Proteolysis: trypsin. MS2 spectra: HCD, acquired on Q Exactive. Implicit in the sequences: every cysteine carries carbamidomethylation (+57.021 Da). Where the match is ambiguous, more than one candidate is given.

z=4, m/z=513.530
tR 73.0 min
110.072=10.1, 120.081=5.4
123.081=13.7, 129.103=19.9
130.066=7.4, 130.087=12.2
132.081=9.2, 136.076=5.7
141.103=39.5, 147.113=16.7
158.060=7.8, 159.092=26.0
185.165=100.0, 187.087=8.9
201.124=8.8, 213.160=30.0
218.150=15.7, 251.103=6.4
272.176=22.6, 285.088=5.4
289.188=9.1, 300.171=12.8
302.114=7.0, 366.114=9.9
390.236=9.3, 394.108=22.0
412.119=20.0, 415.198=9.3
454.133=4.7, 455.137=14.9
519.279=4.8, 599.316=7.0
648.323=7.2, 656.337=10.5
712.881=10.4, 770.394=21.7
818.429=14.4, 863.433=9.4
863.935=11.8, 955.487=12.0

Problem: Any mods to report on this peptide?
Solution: Modified: yes (a diglycine remnant of ubiquitin on K8).

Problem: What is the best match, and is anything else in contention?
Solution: LVLWDINK(gg)HGLEETAAK
Assignment confidence: 0.99

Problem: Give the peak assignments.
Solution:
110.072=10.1 [imm. H], 120.081=5.4 [unknown]
123.081=13.7 [unknown], 129.103=19.9 [y1-H2O]
130.066=7.4 [unknown], 130.087=12.2 [y1-NH3]
132.081=9.2 [unknown], 136.076=5.7 [unknown]
141.103=39.5 [unknown], 147.113=16.7 [y1]
158.060=7.8 [unknown], 159.092=26.0 [imm. W]
185.165=100.0 [a2], 187.087=8.9 [unknown]
201.124=8.8 [y2-NH3], 213.160=30.0 [b2]
218.150=15.7 [y2], 251.103=6.4 [unknown]
272.176=22.6 [LW-CO internal], 285.088=5.4 [unknown]
289.188=9.1 [y3], 300.171=12.8 [LW internal]
302.114=7.0 [WD internal], 366.114=9.9 [unknown]
390.236=9.3 [y4], 394.108=22.0 [unknown]
412.119=20.0 [unknown], 415.198=9.3 [LWD internal]
454.133=4.7 [unknown], 455.137=14.9 [unknown]
519.279=4.8 [y5], 599.316=7.0 [y10++]
648.323=7.2 [y6], 656.337=10.5 [y11++]
712.881=10.4 [y12++], 770.394=21.7 [y13++]
818.429=14.4 [y8], 863.433=9.4 [y14++]
863.935=11.8 [y14++ isotope], 955.487=12.0 [y9]

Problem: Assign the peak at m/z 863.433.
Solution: m/z 863.433 is labelled y14++, which refers to the last 14 residues (WDINKHGLEETAAK), charge 2+.